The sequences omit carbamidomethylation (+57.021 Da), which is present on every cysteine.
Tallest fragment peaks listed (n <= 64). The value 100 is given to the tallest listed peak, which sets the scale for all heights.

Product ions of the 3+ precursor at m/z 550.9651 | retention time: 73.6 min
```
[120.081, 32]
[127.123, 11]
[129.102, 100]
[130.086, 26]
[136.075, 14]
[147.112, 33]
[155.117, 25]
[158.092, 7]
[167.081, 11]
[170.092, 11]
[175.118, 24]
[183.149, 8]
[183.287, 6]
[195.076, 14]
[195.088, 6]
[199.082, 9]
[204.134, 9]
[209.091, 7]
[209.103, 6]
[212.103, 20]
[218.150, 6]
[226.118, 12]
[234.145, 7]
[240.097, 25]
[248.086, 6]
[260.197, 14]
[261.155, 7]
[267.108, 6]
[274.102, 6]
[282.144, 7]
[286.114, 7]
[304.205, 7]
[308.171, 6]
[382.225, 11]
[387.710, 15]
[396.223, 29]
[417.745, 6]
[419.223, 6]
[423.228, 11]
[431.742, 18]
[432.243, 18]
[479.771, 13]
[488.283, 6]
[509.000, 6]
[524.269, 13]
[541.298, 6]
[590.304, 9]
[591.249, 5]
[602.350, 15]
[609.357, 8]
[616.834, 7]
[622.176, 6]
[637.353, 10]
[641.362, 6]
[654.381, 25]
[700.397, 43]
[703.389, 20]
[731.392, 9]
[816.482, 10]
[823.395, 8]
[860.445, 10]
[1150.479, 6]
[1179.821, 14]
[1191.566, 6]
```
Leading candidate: (+26.02)-KITDGLHALQEASNK
Confidence: 0.85
Competing matches: n/a
Theoretical neutral mass: 1649.8737 Da
Error: -0.1 ppm
Intensity explained: 46%
Bonds covered: 9 of 14
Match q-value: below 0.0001
Protein: Structural maintenance of chromosomes protein 2 (SMC2, O95347)
Position in protein: 354-368
Species: Homo sapiens
Residues the ladder does not order: I2-G5, Q10-E11, A12-S13
Annotation: 147.112 = y1, 261.155 = y2, 419.223 = y4, 860.445 = y8, 155.117 = b1, 541.298 = b5, 654.381 = b6, 396.223 = b7++, 431.742 = b8++, 488.283 = b9++, 616.834 = b11++, 129.102 = y1-H2O, 130.086 = y1-NH3, 524.269 = b5-NH3, 637.353 = b6-NH3, 387.710 = b7-NH3++, 423.228 = b8-NH3++, 479.771 = b9-NH3++, 127.123 = a1, 274.102 = internal-TDG, 308.171 = internal-GLH, 432.243 = b8++ 13C

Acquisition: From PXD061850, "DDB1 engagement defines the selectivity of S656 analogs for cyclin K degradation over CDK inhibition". The specimen is from Homo sapiens. Sample conditions: strain: OCI-AML5; material: cells. Enzyme: trypsin. Mass spectrometer: Q Exactive HF. Fragmentation method: HCD.